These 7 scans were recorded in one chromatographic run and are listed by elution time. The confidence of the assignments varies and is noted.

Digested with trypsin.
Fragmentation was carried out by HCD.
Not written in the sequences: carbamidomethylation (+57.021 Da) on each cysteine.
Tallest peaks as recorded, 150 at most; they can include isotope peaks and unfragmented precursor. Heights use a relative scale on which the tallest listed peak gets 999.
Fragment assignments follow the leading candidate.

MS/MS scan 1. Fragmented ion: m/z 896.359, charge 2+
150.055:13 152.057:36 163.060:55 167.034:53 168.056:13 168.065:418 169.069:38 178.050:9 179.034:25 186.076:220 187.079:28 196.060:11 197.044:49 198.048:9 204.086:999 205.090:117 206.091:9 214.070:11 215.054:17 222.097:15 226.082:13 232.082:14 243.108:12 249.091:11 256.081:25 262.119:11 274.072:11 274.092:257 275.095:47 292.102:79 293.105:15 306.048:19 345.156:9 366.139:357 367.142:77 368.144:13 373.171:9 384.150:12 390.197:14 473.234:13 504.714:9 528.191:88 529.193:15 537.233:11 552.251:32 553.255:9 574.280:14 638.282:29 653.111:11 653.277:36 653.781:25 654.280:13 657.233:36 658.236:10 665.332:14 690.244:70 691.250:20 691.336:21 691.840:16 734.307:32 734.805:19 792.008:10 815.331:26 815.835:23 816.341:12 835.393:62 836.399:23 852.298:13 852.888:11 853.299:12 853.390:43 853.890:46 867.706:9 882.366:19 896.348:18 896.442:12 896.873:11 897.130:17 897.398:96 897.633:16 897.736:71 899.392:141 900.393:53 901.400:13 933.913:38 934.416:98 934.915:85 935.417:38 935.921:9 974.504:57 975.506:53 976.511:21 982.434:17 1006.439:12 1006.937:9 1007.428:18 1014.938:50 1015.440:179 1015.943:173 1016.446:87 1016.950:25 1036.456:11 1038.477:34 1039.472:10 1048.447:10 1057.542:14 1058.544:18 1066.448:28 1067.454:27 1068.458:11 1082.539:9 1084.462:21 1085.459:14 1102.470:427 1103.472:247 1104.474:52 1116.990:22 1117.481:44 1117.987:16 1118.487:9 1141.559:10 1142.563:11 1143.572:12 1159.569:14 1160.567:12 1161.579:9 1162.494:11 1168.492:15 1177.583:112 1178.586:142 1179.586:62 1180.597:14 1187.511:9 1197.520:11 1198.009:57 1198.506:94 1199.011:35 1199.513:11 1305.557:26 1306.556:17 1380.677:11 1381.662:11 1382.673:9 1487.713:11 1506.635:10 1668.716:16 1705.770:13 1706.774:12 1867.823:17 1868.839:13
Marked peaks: [(204.086, "ox HexNAc"), (1102.470, "Y1"), (168.065, "ox HexNAc-2H2O"), (366.139, "ox HexHexNAc"), (1103.472, "Y1 isotope"), (186.076, "ox HexNAc-H2O"), (899.392, "Y0"), (205.090, "ox HexNAc isotope"), (528.191, "ox Hex2HexNAc"), (367.142, "ox HexHexNAc isotope"), (900.393, "Y0 isotope"), (1104.474, "Y1 2nd isotope"), (169.069, "ox HexNAc-2H2O isotope"), (653.277, "Y2++"), (734.307, "Y3++"), (638.282, "y5"), (187.079, "ox HexNAc-H2O isotope"), (1305.557, "Y2"), (815.331, "Y4++"), (653.781, "Y2++ isotope"), (815.835, "Y4++ isotope"), (734.805, "Y3++ isotope"), (1306.556, "Y2 isotope"), (529.193, "ox Hex2HexNAc isotope"), (390.197, "y3"), (574.280, "y5-CH4SO"), (654.280, "Y2++ 2nd isotope"), (473.234, "y4-CH4SO"), (368.144, "ox HexHexNAc 2nd isotope"), (901.400, "Y0 2nd isotope"), (816.341, "Y4++ 2nd isotope"), (249.091, "int TM(ox)"), (537.233, "y4"), (262.119, "b2"), (206.091, "ox HexNAc 2nd isotope")]
Interpretation: NFTM(ox)NEK plus an N-glycan near 892 Da; its composition is open (high)

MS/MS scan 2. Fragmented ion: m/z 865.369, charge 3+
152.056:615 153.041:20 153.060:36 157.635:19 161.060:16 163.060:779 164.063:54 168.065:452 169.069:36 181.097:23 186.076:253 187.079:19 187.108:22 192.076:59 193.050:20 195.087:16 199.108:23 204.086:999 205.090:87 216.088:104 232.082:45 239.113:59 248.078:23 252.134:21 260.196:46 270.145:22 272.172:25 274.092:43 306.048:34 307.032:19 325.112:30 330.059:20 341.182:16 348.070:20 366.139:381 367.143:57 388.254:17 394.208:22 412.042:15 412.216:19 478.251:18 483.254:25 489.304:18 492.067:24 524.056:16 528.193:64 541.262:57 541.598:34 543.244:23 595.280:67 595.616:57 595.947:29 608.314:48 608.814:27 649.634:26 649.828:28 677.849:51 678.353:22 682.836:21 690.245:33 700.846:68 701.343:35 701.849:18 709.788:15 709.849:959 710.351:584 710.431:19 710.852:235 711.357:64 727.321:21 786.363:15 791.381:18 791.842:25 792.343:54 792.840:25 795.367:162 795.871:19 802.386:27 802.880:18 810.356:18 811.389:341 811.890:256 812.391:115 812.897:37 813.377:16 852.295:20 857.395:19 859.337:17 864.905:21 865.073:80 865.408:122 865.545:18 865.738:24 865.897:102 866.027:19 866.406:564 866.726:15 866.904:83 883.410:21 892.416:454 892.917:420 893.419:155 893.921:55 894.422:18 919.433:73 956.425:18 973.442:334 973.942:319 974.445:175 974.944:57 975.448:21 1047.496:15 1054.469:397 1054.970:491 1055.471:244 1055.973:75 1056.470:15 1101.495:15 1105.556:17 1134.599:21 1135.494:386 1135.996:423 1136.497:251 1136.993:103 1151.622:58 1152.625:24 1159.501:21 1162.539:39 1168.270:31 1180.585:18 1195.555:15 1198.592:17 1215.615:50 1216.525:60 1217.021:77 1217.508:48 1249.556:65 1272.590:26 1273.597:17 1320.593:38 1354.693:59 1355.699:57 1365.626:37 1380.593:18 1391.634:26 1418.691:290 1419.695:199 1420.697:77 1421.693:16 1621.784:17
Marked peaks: [(204.086, "ox HexNAc"), (709.849, "Y1++"), (710.351, "Y1++ isotope"), (1054.970, "Y5++ isotope"), (892.416, "Y3++"), (168.065, "ox HexNAc-2H2O"), (892.917, "Y3++ isotope"), (1054.469, "Y5++"), (366.139, "ox HexHexNAc"), (811.389, "Y2++"), (973.442, "Y4++"), (973.942, "Y4++ isotope"), (1418.691, "Y1"), (811.890, "Y2++ isotope"), (186.076, "ox HexNAc-H2O"), (1055.471, "Y5++ 2nd isotope"), (710.852, "Y1++ 2nd isotope"), (1419.695, "Y1 isotope"), (974.445, "Y4++ 2nd isotope"), (893.419, "Y3++ 2nd isotope"), (812.391, "Y2++ 2nd isotope"), (205.090, "ox HexNAc isotope"), (1420.697, "Y1 2nd isotope"), (1055.973, "Y5++ 3rd isotope"), (595.280, "Y3+++"), (528.193, "ox Hex2HexNAc"), (711.357, "Y1++ 3rd isotope"), (239.113, "b2"), (541.262, "Y2+++"), (595.616, "Y3+++ isotope"), (974.944, "Y4++ 3rd isotope"), (367.143, "ox HexHexNAc isotope"), (893.921, "Y3++ 3rd isotope"), (1215.615, "Y0"), (608.314, "Y0++"), (260.196, "y2"), (812.897, "Y2++ 3rd isotope"), (169.069, "ox HexNAc-2H2O isotope"), (541.598, "Y2+++ isotope"), (595.947, "Y3+++ 2nd isotope"), (608.814, "Y0++ isotope"), (727.321, "b6"), (187.079, "ox HexNAc-H2O isotope"), (489.304, "y4"), (810.356, "b7-H2O"), (956.425, "b8"), (388.254, "y3"), (1621.784, "Y2"), (1421.693, "Y1 3rd isotope")]
Interpretation: HTNM(ox)N(HexNAc2Hex6)LTQLK (high)

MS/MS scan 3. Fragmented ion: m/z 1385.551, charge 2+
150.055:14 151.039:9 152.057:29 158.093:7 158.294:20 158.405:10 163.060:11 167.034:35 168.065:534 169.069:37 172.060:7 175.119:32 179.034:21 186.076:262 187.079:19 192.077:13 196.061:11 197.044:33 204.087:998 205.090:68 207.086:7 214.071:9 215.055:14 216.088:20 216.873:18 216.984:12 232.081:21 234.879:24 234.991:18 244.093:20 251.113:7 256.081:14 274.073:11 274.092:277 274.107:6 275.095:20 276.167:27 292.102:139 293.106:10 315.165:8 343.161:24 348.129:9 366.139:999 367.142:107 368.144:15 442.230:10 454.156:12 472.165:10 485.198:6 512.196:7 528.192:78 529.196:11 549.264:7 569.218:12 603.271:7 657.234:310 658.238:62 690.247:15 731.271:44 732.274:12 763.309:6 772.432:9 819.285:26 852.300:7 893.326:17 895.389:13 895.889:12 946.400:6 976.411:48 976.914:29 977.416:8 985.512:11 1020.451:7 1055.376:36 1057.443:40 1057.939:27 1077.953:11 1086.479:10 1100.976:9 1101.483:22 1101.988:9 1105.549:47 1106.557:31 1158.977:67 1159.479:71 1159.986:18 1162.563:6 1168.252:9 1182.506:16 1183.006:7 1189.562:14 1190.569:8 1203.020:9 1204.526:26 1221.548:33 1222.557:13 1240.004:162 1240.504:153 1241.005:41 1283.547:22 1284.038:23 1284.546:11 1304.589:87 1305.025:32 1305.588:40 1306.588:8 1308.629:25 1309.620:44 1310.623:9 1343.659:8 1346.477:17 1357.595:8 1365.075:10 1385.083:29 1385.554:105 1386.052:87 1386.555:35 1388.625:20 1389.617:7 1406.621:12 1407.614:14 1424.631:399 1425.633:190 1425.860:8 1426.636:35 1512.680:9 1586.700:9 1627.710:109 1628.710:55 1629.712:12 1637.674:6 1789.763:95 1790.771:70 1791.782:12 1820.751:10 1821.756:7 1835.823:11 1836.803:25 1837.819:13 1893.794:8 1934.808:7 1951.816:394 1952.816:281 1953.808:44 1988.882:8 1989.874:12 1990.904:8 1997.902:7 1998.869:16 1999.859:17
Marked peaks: [(366.139, "ox HexHexNAc"), (204.087, "ox HexNAc"), (168.065, "ox HexNAc-2H2O"), (1424.631, "Y1"), (1951.816, "Y4"), (657.234, "ox HexHexNAcNeuAc"), (1952.816, "Y4 isotope"), (274.092, "ox NeuAc-H2O"), (186.076, "ox HexNAc-H2O"), (1425.633, "Y1 isotope"), (292.102, "ox NeuAc"), (1627.710, "Y2"), (367.142, "ox HexHexNAc isotope"), (1385.554, "precursor++"), (1789.763, "Y3"), (1386.052, "precursor++ isotope"), (528.192, "ox Hex2HexNAc"), (1790.771, "Y3 isotope"), (205.090, "ox HexNAc isotope"), (658.238, "ox HexHexNAcNeuAc isotope"), (1628.710, "Y2 isotope"), (976.411, "Y4++"), (1953.808, "Y4 2nd isotope"), (1057.443, "Y5++"), (169.069, "ox HexNAc-2H2O isotope"), (1386.555, "precursor++ 2nd isotope"), (1426.636, "Y1 2nd isotope"), (1221.548, "Y0"), (175.119, "y1"), (976.914, "Y4++ isotope"), (1057.939, "Y5++ isotope"), (276.167, "y2"), (343.161, "b4"), (275.095, "ox NeuAc-H2O isotope"), (244.093, "b3"), (187.079, "ox HexNAc-H2O isotope"), (368.144, "ox HexHexNAc 2nd isotope"), (895.389, "Y3++"), (1222.557, "Y0 isotope"), (1791.782, "Y3 2nd isotope"), (895.889, "Y3++ isotope"), (1629.712, "Y2 2nd isotope"), (529.196, "ox Hex2HexNAc isotope"), (293.106, "ox NeuAc isotope"), (315.165, "a4"), (977.416, "Y4++ 2nd isotope")]
Interpretation: DAGVVCTN(HexNAc3Hex4NeuAc1)ETR (high)

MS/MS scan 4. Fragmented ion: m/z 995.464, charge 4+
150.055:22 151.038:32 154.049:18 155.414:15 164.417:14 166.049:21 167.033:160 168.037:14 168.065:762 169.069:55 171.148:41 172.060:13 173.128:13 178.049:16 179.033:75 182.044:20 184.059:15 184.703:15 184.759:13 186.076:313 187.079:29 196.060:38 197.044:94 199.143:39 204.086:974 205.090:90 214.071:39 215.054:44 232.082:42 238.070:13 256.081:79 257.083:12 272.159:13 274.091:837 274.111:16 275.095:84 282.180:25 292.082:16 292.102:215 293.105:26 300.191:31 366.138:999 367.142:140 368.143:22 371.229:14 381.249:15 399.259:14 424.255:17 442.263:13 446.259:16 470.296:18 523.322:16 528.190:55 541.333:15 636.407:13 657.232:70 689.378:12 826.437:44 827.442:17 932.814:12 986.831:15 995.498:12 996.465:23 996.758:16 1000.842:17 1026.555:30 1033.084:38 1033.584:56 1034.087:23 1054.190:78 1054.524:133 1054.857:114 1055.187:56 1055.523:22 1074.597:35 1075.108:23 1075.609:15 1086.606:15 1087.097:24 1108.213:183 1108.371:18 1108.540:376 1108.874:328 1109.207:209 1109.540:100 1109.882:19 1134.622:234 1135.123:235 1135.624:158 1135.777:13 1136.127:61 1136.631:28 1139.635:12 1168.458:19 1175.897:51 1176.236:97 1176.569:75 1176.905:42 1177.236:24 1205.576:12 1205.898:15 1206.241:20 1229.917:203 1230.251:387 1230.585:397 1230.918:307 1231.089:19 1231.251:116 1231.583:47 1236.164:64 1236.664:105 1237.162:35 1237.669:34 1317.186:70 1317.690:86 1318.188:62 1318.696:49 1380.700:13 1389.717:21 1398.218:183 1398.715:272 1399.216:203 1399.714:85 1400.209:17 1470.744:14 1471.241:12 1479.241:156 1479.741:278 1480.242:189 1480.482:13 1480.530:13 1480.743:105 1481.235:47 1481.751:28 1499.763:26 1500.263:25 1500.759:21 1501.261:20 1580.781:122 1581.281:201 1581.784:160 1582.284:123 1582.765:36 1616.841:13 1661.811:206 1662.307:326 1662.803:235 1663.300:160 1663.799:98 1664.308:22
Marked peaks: [(366.138, "ox HexHexNAc"), (204.086, "ox HexNAc"), (274.091, "ox NeuAc-H2O"), (168.065, "ox HexNAc-2H2O"), (186.076, "ox HexNAc-H2O"), (1479.741, "Y5++ isotope"), (1398.715, "Y4++ isotope"), (1135.123, "Y1++ isotope"), (1134.622, "Y1++"), (292.102, "ox NeuAc"), (1399.216, "Y4++ 2nd isotope"), (1480.242, "Y5++ 2nd isotope"), (1398.218, "Y4++"), (1135.624, "Y1++ 2nd isotope"), (1479.241, "Y5++"), (367.142, "ox HexHexNAc isotope"), (1480.743, "Y5++ 3rd isotope"), (1236.664, "Y2++ isotope"), (205.090, "ox HexNAc isotope"), (1317.690, "Y3++ isotope"), (1399.714, "Y4++ 3rd isotope"), (275.095, "ox NeuAc-H2O isotope"), (1317.186, "Y3++"), (657.232, "ox HexHexNAcNeuAc"), (1236.164, "Y2++"), (1318.188, "Y3++ 2nd isotope"), (1136.127, "Y1++ 3rd isotope"), (1033.584, "Y0++ isotope"), (169.069, "ox HexNAc-2H2O isotope"), (528.190, "ox Hex2HexNAc"), (1318.696, "Y3++ 3rd isotope"), (826.437, "y7"), (171.148, "a2"), (199.143, "b2"), (1033.084, "Y0++"), (1237.162, "Y2++ 2nd isotope"), (1237.669, "Y2++ 3rd isotope"), (300.191, "b3"), (1026.555, "y9"), (187.079, "ox HexNAc-H2O isotope"), (293.105, "ox NeuAc isotope"), (282.180, "b3-H2O"), (1034.087, "Y0++ 2nd isotope"), (368.143, "ox HexHexNAc 2nd isotope"), (470.296, "b5"), (827.442, "y7 isotope"), (446.259, "y4"), (523.322, "b6-H2O"), (381.249, "b4-H2O"), (541.333, "b6"), (399.259, "b4"), (371.229, "int VTVA"), (636.407, "b7-H2O"), (272.159, "int TVA"), (1139.635, "y10"), (689.378, "y6")]
Interpretation: VVTVAALGTN(HexNAc4Hex5NeuAc1)ISIHKDEIGK (high)

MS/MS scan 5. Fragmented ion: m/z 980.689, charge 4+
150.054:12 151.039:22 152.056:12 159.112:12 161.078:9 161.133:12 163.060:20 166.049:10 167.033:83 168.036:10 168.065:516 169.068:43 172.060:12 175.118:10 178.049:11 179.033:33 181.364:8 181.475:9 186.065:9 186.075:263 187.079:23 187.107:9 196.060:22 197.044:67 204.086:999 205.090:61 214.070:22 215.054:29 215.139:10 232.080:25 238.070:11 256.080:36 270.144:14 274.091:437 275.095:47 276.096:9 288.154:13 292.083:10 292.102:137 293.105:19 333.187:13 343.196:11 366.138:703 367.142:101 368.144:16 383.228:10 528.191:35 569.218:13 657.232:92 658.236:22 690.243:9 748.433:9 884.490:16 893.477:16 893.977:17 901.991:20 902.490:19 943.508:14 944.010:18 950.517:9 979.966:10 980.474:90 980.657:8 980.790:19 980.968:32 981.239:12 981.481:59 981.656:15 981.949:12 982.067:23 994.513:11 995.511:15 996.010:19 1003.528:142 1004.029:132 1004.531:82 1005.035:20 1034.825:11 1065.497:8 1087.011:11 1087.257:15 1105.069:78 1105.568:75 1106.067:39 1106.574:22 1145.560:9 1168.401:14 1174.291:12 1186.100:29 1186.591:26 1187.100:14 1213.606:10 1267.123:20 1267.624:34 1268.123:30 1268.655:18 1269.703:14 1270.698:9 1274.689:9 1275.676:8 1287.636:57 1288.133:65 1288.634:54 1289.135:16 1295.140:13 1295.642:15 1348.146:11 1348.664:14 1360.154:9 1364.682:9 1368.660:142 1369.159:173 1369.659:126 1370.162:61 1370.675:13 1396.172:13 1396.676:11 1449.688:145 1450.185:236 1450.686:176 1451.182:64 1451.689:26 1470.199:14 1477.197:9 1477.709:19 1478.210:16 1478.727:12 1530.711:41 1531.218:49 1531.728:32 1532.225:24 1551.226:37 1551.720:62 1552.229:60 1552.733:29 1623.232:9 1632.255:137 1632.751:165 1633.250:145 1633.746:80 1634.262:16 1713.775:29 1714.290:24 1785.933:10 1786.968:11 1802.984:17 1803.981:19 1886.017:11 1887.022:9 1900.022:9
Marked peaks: [(204.086, "ox HexNAc"), (366.138, "ox HexHexNAc"), (168.065, "ox HexNAc-2H2O"), (274.091, "ox NeuAc-H2O"), (186.075, "ox HexNAc-H2O"), (1003.528, "Y1++"), (292.102, "ox NeuAc"), (1004.029, "Y1++ isotope"), (367.142, "ox HexHexNAc isotope"), (657.232, "ox HexHexNAcNeuAc"), (1004.531, "Y1++ 2nd isotope"), (1105.069, "Y2++"), (1105.568, "Y2++ isotope"), (205.090, "ox HexNAc isotope"), (275.095, "ox NeuAc-H2O isotope"), (169.068, "ox HexNAc-2H2O isotope"), (1106.067, "Y2++ 2nd isotope"), (528.191, "ox Hex2HexNAc"), (1267.624, "Y4++ isotope"), (1268.123, "Y4++ 2nd isotope"), (1186.100, "Y3++"), (187.079, "ox HexNAc-H2O isotope"), (1106.574, "Y2++ 3rd isotope"), (658.236, "ox HexHexNAcNeuAc isotope"), (901.991, "Y0++"), (1005.035, "Y1++ 3rd isotope"), (1267.123, "Y4++"), (902.490, "Y0++ isotope"), (293.105, "ox NeuAc isotope"), (1803.981, "Y0 isotope"), (1802.984, "Y0"), (884.490, "y8"), (368.144, "ox HexHexNAc 2nd isotope"), (270.144, "b3-H2O"), (288.154, "b3"), (333.187, "y3"), (159.112, "a2"), (1348.146, "Y5++"), (343.196, "int TLQ"), (215.139, "int TL"), (276.096, "ox NeuAc-H2O 2nd isotope")]
Interpretation: SVTLQIYN(HexNAc5Hex5NeuAc1)HSLTLSAR (high)

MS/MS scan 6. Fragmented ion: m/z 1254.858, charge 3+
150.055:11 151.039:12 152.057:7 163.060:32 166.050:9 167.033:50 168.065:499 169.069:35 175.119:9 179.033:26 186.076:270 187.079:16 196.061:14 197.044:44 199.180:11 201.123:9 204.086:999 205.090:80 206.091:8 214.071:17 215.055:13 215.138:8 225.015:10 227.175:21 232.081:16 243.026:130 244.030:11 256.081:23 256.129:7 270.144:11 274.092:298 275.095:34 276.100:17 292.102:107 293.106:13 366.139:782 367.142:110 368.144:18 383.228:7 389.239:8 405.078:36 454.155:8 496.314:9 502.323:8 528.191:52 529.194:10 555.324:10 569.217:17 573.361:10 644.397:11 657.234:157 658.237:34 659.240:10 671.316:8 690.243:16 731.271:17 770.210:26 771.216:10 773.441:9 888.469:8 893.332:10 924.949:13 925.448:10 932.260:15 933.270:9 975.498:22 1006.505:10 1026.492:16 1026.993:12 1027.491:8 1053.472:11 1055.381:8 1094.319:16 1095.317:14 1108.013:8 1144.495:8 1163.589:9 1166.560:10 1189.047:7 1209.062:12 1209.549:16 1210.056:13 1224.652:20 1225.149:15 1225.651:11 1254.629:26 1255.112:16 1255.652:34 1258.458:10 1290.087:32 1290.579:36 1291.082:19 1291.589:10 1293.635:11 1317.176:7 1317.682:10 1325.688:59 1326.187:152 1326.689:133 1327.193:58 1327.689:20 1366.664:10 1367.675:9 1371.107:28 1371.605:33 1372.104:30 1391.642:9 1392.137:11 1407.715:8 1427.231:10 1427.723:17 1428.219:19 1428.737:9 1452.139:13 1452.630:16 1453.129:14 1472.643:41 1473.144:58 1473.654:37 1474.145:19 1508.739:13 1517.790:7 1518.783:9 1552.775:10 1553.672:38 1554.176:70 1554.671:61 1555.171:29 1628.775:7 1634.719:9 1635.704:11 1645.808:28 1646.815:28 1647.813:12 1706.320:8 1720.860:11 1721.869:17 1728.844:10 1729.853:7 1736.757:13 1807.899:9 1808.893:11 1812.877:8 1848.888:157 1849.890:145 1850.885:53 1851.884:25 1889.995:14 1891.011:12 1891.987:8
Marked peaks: [(204.086, "ox HexNAc"), (366.139, "ox HexHexNAc"), (168.065, "ox HexNAc-2H2O"), (274.092, "ox NeuAc-H2O"), (186.076, "ox HexNAc-H2O"), (657.234, "ox HexHexNAcNeuAc"), (1848.888, "Y1"), (1849.890, "Y1 isotope"), (367.142, "ox HexHexNAc isotope"), (292.102, "ox NeuAc"), (205.090, "ox HexNAc isotope"), (1850.885, "Y1 2nd isotope"), (528.191, "ox Hex2HexNAc"), (169.069, "ox HexNAc-2H2O isotope"), (658.237, "ox HexHexNAcNeuAc isotope"), (275.095, "ox NeuAc-H2O isotope"), (1645.808, "Y0"), (1646.815, "Y0 isotope"), (1851.884, "Y1 3rd isotope"), (975.498, "y9"), (227.175, "int LL"), (368.144, "ox HexHexNAc 2nd isotope"), (187.079, "ox HexNAc-H2O isotope"), (1026.492, "Y2++"), (293.106, "ox NeuAc isotope"), (924.949, "Y1++"), (1647.813, "Y0 2nd isotope"), (1026.993, "Y2++ isotope"), (199.180, "int LL-CO"), (644.397, "y6"), (573.361, "y5"), (529.194, "ox Hex2HexNAc isotope"), (659.240, "ox HexHexNAcNeuAc 2nd isotope"), (925.448, "Y1++ isotope"), (1027.491, "Y2++ 2nd isotope"), (206.091, "ox HexNAc 2nd isotope")]
Interpretation: YFFN(HexNAc5Hex5NeuAc1)VSDEAALLEK (high)

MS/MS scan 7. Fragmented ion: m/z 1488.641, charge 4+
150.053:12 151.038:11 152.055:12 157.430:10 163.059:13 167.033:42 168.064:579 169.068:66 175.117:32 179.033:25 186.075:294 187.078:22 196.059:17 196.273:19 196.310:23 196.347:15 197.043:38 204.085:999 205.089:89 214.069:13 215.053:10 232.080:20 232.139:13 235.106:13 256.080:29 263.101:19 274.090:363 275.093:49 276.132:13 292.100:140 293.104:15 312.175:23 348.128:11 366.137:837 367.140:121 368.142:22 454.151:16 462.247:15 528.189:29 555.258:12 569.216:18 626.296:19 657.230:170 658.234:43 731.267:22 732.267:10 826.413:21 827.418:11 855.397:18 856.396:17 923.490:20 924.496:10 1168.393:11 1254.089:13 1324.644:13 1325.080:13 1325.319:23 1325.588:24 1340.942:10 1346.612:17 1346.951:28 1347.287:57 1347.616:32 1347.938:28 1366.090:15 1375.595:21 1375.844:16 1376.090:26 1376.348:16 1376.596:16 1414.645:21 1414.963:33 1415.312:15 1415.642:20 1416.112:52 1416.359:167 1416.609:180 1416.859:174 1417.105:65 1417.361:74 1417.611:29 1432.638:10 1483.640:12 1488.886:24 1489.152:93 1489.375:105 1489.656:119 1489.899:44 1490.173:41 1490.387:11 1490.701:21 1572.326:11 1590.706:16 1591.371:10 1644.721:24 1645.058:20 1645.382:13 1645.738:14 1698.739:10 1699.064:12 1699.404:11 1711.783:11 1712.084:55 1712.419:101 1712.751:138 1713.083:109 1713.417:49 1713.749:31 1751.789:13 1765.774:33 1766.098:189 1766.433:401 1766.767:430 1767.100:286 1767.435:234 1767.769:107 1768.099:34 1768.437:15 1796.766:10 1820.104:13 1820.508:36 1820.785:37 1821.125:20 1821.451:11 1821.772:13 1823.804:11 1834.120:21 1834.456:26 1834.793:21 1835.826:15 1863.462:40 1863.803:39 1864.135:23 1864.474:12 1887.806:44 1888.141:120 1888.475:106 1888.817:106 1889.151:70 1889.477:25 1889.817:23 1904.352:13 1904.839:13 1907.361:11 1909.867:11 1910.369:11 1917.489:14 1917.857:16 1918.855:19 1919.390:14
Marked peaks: none
Interpretation: unidentified